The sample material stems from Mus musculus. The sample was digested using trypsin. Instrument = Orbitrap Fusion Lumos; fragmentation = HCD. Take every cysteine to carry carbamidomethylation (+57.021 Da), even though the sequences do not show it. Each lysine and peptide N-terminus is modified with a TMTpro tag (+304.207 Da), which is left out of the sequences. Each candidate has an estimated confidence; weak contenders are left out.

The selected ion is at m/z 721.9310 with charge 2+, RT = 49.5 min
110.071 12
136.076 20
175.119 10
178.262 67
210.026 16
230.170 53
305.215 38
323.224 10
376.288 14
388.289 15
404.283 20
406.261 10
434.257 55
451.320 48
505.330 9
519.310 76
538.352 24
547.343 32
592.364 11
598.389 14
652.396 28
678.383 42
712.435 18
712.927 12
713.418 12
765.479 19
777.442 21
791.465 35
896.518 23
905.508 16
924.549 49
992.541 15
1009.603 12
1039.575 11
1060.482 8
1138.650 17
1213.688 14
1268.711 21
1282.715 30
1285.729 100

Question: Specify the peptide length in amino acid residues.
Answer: It has 7 residues.

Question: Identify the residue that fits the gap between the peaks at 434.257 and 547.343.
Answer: Difference 113.086, in line with leucine or isoleucine (L/I) (residue mass 113.084).

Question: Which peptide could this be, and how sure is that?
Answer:
  EIMLNSK (prob. 0.99)

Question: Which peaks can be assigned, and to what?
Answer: 305.22 (intact tag), 406.26 (a1), 434.26 (b1), 451.32 (y1), 538.35 (y2), 547.34 (b2), 652.40 (y3), 678.38 (b3), 712.93 (precursor-H2O^2), 713.42 (precursor-NH3^2), 765.48 (y4), 791.47 (b4), 896.52 (y5), 905.51 (b5), 992.54 (b6), 1009.60 (y6)

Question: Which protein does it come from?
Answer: Mitogen-activated protein kinase 1 (Mapk1, P63085), residues 195 to 201; number of other genes with the same peptide: 2.